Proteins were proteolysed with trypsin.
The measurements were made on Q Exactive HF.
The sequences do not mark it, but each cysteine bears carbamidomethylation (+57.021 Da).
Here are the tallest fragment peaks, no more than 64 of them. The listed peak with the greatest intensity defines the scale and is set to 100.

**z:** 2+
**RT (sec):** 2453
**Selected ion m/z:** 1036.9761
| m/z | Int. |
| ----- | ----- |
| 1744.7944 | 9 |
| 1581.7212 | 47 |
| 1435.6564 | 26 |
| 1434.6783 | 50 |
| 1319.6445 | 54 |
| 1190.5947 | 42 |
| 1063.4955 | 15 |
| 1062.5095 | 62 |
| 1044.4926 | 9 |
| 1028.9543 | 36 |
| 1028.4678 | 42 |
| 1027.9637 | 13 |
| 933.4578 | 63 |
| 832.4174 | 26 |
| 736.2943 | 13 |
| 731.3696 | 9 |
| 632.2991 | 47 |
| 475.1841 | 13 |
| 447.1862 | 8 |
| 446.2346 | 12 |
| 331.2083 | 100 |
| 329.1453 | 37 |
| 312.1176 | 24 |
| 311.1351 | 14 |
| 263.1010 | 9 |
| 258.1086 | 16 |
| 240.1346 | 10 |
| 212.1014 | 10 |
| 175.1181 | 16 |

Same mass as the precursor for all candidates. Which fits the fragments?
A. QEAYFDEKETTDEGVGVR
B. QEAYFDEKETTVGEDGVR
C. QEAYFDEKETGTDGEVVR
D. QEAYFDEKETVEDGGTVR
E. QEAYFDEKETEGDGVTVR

B, which is QEAYFDEKETTVGEDGVR. Per candidate, the matched b and y ions number 13 for A, 15 for B, 11 for C, 11 for D and 11 for E.

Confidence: high, 99%
Annotated peaks: 175.1181: y1, 331.2083: y3, 446.2346: y4, 632.2991: y6, 731.3696: y7, 832.4174: y8, 933.4578: y9, 1062.5095: y10, 1190.5947: y11, 1319.6445: y12, 1434.6783: y13, 1581.7212: y14, 1744.7944: y15, 258.1086: b2, 329.1453: b3, 1044.4926: y10-H2O, 311.1351: b3-H2O, 312.1176: b3-NH3, 475.1841: b4-NH3, 736.2943: b6-H2O, 1027.9637: precursor-H2O++, 1028.4678: precursor-NH3++, 263.1010: internal-FD